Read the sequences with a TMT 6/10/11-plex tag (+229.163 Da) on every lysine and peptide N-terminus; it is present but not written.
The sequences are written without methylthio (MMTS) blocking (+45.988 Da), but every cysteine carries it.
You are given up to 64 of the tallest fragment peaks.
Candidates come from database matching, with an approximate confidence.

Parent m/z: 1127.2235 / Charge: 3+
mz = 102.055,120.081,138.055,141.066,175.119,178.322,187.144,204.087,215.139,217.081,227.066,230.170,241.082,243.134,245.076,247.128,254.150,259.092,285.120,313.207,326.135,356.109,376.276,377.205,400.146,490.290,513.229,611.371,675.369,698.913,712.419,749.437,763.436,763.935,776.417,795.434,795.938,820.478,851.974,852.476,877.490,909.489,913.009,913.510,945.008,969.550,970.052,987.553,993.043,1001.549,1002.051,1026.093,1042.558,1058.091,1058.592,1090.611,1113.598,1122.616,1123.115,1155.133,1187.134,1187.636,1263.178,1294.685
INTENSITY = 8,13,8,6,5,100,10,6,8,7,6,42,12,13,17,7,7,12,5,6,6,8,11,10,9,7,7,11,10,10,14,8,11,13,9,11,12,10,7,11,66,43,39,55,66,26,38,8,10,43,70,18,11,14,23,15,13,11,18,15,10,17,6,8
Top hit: M(+15.99)LGQTPTKEELDAIIEEVDEDGSGTID - confident
Theoretical neutral mass: 3378.6642 Da
Precursor mass error: -4.6 ppm
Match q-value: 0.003
Protein match: Troponin C, skeletal muscle (Tnnc2, P20801)
Protein positions: 46-72
Species: Mus musculus
Observed mass: 3378.649 Da
Peptide ends: one end was not made by the enzyme
Residues whose order the peaks leave open: G3-Q4, P6-E10, V18-T25, I26-D27
Peak identities:
102.055	immonium E
230.170	cleaved tag
247.128	y2
377.205	b1
490.290	b2
611.371	b4-CH4SO
675.369	b4
712.419	b5-CH4SO
776.417	b5
795.434	b10 2+
795.938	b10 2+ iso1
851.974	b11 2+
852.476	b11 2+ iso1
909.489	b12 2+
945.008	b13 2+
993.043	b14-NH3 2+
1001.549	b14 2+
1002.051	b14 2+ iso1
1058.091	b15 2+
1058.592	b15 2+ iso1
1113.598	b16-H2O 2+
1122.616	b16 2+
1123.115	b16 2+ iso1
1187.134	b17 2+
1187.636	b17 2+ iso1

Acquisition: The sample material stems from Mus musculus. Recorded for this sample: strain: C57BL/6J; material: quadriceps muscle; extract: TiO2 phosphopeptide enrichment (acetyl-lysine flow-through); sex: female; mixed groups: young, aged, aged + Corylin, pooled reference. Protease used: trypsin. The mass spectrometer was Orbitrap Fusion Lumos.